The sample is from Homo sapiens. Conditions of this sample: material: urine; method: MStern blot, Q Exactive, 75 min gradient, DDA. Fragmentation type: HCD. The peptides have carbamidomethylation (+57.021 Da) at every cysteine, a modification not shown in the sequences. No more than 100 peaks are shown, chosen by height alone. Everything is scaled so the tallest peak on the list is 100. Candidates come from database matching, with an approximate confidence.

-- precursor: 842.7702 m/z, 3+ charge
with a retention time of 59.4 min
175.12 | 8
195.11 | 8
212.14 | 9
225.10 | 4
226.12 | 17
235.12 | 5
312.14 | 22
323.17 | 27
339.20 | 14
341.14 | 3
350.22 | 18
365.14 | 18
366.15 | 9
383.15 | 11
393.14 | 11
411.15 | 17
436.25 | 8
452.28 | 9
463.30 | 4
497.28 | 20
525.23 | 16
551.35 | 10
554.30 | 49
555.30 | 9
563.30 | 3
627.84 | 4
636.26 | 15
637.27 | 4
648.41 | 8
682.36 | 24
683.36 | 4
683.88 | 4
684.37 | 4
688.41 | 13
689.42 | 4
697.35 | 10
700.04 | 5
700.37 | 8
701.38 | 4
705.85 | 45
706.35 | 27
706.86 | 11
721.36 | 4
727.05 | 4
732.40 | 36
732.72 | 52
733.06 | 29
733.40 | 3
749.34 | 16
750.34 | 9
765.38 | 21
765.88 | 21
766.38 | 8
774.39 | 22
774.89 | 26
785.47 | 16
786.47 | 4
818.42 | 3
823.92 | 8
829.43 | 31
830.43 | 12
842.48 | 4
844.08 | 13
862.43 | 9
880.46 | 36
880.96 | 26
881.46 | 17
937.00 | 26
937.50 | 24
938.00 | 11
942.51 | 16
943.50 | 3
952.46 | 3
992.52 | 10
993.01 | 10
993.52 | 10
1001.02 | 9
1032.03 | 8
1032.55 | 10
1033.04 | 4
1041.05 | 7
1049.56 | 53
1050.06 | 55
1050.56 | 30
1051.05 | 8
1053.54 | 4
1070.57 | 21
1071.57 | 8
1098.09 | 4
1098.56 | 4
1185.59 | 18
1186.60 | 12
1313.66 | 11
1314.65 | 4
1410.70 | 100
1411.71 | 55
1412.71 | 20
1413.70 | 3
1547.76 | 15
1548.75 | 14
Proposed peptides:
1. QDSPPQILVHPQDQLFQGPGPAR selected as M+1 85%
Modifications: none; Monoisotopic mass: 2524.2823 Da; Matched intensity: 87%; Bond coverage: 17 of 22; Source protein: Roundabout homolog 4 (ROBO4, Q8WZ75)
Peak labels:
  175.12 y1
  195.11 internal PP
  226.12 internal PQ
  235.12 internal HP
  323.17 internal PPQ
  339.20 internal PQI
  341.14 internal PQD
  350.22 internal LVH
  411.15 b4-NH3
  436.25 internal PPQI
  452.28 internal PQIL
  463.30 internal ILVH
  497.28 y5
  525.23 b5
  551.35 internal PQILV
  554.30 y6
  555.30 y6 isotope
  636.26 b6-NH3
  648.41 internal PPQILV
  682.36 y7
  683.36 y7 isotope
  688.41 internal PQILVH
  689.42 internal PQILVH isotope
  697.35 y13-NH3²⁺
  705.85 y13²⁺
  706.35 y13²⁺ isotope
  706.86 y13²⁺ 2nd isotope
  732.40 y20³⁺
  732.72 y20³⁺ isotope
  733.06 y20³⁺ 2nd isotope
  749.34 b7-NH3
  750.34 b7-NH3 isotope
  765.38 y14-H2O²⁺
  765.88 y14-H2O²⁺ isotope
  774.39 y14²⁺
  774.89 y14²⁺ isotope
  823.92 y15²⁺
  829.43 y8
  830.43 y8 isotope
  862.43 b8-NH3
  880.46 y16²⁺
  880.96 y16²⁺ isotope
  881.46 y16²⁺ 2nd isotope
  937.00 y17²⁺
  937.50 y17²⁺ isotope
  938.00 y17²⁺ 2nd isotope
  942.51 y9
  943.50 y9 isotope
  992.52 y18-NH3²⁺
  993.01 y18-NH3²⁺ isotope
  993.52 y18-NH3²⁺ 2nd isotope
  1001.02 y18²⁺
  1041.05 y19-NH3²⁺
  1049.56 y19²⁺
  1050.06 y19²⁺ isotope
  1050.56 y19²⁺ 2nd isotope
  1051.05 y19²⁺ 3rd isotope
  1053.54 y10-NH3
  1070.57 y10
  1071.57 y10 isotope
  1098.09 y20²⁺
  1098.56 b10-NH3
  1185.59 y11
  1186.60 y11 isotope
  1313.66 y12
  1410.70 y13
  1411.71 y13 isotope
  1412.71 y13 2nd isotope
  1413.70 y13 3rd isotope
  1547.76 y14
  1548.75 y14 isotope